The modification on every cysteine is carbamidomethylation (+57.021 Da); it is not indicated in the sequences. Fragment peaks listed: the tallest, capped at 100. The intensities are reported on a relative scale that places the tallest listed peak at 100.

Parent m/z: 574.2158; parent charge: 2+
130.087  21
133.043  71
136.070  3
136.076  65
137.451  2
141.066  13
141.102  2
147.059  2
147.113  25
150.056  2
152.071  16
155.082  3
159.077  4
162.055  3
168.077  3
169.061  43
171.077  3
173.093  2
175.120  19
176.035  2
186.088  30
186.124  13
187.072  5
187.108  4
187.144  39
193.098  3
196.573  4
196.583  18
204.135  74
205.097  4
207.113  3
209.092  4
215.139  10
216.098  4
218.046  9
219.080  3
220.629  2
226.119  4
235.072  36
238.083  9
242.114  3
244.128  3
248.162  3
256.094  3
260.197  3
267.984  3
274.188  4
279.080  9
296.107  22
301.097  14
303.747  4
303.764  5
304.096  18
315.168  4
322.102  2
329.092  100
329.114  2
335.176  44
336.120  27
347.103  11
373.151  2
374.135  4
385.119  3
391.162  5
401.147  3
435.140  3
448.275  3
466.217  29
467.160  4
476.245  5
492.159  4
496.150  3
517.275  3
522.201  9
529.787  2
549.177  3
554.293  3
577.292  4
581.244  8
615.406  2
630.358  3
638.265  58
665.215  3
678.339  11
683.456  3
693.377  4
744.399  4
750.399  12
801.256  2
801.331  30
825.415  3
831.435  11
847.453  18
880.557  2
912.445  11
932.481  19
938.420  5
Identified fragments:
m/z 130.087: y1-NH3
m/z 133.043: immonium C(cam)
m/z 136.076: immonium Y
m/z 147.113: y1
m/z 159.077: a2
m/z 169.061: b2-H2O
m/z 186.124: y2-H2O
m/z 187.072: b2
m/z 187.108: y2-NH3
m/z 204.135: y2
m/z 304.096: internal GDM
m/z 329.092: b3-H2O
m/z 335.176: y3
m/z 336.120: internal YGD
m/z 347.103: b3
m/z 435.140: internal GDMM
m/z 466.217: y4
m/z 467.160: internal YGDM
m/z 492.159: b4-H2O
m/z 496.150: internal CYGD
m/z 549.177: b5-H2O
m/z 581.244: y5
m/z 638.265: y6
m/z 801.331: y7
Leading candidate: EGCYGDMMGK - confident, 99%
Modified residues: only the fixed ones
Chemical formula: C45H70N12O17S3
Share of listed intensity explained: 57%
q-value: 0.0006
Protein: Versican core protein (VCAN, A0A5F5PVK6)
Position in protein: 216-225
Protein's organism: Equus caballus
Stretches of unproven order: E1-G2

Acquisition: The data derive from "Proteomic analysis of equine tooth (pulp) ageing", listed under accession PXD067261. The sample was obtained from Equus caballus. Experimental condition: material: dental pulp of cheek tooth; extract: guanidine hydrochloride extract. Cleaved with trypsin. Spectrometer: Q Exactive HF.